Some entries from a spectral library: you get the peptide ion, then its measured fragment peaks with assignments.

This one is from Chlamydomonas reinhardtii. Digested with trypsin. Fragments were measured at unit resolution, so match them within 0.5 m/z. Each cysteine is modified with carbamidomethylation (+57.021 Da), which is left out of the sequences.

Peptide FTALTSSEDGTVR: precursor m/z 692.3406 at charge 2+
231.01 39
302.14 72 b3-18
320.15 29 b3
403.19 27
405.20 61
415.27 41
421.32 28
432.29 60 y4
433.23 74 b4
490.58 36
499.10 42
516.35 60 b5-18
517.36 35
522.02 29
527.23 41
528.27 62
531.62 36
532.63 40
534.39 55 b5
547.29 75 y5
550.63 65
559.38 73
568.52 44
571.04 45
575.20 33
577.46 31
587.35 28
589.39 27
599.49 70
601.07 31
601.86 29
603.34 50 b6-18
617.67 33
619.41 35
621.41 48 b6
622.23 45
626.47 92
627.30 28
638.54 37
639.45 227
643.34 72
644.25 84
648.41 43
652.49 31
653.60 47
655.33 61
656.45 32
657.57 30
658.60 29
661.84 72
663.48 44
665.47 64
670.09 76
670.99 57
672.10 34
673.47 51
674.43 331
675.58 39
676.51 84 y6
677.36 37 y6 13C
678.38 48
679.54 55
680.62 81
681.51 60
682.49 118
683.57 999 parent-18^2
684.62 73
728.36 95
729.24 34
763.51 173 y7
764.54 42 y7 13C
765.61 28
773.17 32
781.04 38
782.71 102
783.48 33
788.99 59
797.82 37
801.50 36
805.06 165
805.81 63
813.39 37
814.40 29
822.09 43
823.19 51
828.54 231
829.55 58
830.53 35
837.59 38 b8
842.18 28
850.38 244 y8
851.47 74 y8 13C
861.62 32
951.54 289 y9
952.53 121
962.50 31
1062.56 53
1064.61 65 y10
1135.67 68 y11
1208.66 37
Confidence in the match: 99%